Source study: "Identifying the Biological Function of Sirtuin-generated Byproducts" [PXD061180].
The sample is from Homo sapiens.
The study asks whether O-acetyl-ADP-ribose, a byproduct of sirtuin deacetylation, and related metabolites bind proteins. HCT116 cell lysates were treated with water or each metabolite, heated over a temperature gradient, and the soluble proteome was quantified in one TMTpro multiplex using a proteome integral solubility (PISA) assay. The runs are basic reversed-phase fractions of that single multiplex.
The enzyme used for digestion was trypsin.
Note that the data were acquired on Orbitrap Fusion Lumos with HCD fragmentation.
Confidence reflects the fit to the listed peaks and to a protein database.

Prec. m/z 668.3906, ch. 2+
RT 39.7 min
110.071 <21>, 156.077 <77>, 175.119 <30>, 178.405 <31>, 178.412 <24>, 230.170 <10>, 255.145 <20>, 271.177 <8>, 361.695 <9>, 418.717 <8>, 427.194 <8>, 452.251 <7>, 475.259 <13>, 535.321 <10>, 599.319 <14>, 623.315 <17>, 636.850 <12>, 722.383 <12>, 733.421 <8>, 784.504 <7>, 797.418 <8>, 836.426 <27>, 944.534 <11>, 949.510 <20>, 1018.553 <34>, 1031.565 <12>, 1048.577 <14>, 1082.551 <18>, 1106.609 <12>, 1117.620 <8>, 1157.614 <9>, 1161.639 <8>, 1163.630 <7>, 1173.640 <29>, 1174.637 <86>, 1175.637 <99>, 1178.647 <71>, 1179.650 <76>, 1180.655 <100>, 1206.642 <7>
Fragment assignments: y(1) at 175.119, y(2)-17 at 271.177, b(3) at 623.315, b(4) at 722.383, y(7) at 784.504, b(5) at 836.426, y(8) at 944.534, b(6) at 949.510, b(7) at 1048.577
Possible identities:
* (+304.21)-SC(+57.02)AVNLVLR: confident
Precursor error: +0.1 ppm; Share of listed intensity explained: 15%; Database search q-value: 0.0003; Protein: STE20/SPS1-related proline-alanine-rich protein kinase (STK39, Q9UEW8); Residues: 449-457; Taxon: Homo sapiens; Precursor neutral mass: 1334.767 Da; Cleavage: one end was not made by the enzyme; Order not fixed by the main ion series: none